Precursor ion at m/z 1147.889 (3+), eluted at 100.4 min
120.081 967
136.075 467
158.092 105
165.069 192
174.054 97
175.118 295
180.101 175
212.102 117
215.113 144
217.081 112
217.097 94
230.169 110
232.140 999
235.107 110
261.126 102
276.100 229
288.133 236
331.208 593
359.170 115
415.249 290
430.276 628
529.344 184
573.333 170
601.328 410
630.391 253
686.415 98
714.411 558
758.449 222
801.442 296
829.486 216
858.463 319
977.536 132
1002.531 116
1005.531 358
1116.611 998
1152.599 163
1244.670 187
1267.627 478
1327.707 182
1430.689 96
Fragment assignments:
175.118,y1 +R
232.140,y2 +G
331.208,y3 +V
430.276,y4 +V
529.344,y5 +V
630.391,y6 +T
758.449,y7 +Q
829.486,y8 +A
1116.611,y10 +PW[Trp->Kynurenin]
1244.670,y11 +Q
415.249,b2 +[TMT6plex]-GQ
601.328,b3 +W
714.411,b4 +L
801.442,b5 +S
858.463,b6 +G
1005.531,b7 +F
1152.599,b8 +F
1267.627,b9 +D
1430.689,b10 +Y
158.092,y1-NH3
215.113,y2-NH3
1002.531,y9-NH3
1327.707,y12-CH4SO
573.333,a3
686.415,a4
977.536,a7
217.081,internal SE
217.097,internal SF-H2O
235.107,internal SF
261.126,internal IM[Oxidation]
276.100,internal M[Oxidation]Q
288.133,internal PW[Trp->Kynurenin]
359.170,internal PW[Trp->Kynurenin]A
120.081,immonium F
136.075,immonium Y
230.169,tag ion
Interpretation: [TMT6plex]-GQWLSGFFDYGSFSEIM[Oxidation]QPW[Trp->Kynurenin]AQTVVVGR
Confidence: 90%
Modifications: a TMT 6/10/11-plex tag on the N-terminus, oxidation on M17 and oxidation to kynurenine on W20 | Explained intensity: 95% | Bonds covered: 19 of 27 | Organism: Mus musculus | Observed mass: 3440.645 Da | Residues whose order the peaks leave open: G1-Q2, G11-M17, P19-W20

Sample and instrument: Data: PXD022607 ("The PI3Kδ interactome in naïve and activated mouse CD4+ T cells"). Sample organism: Mus musculus. The sample: material: CD4+ T cell blasts; extract: streptavidin affinity purification; mixed: p110δ-AviTag vs control pull-down, unstimulated vs TCR-stimulated. Enzymatic digestion was performed using trypsin. Acquisition details: instrument Q Exactive Plus, fragmentation HCD.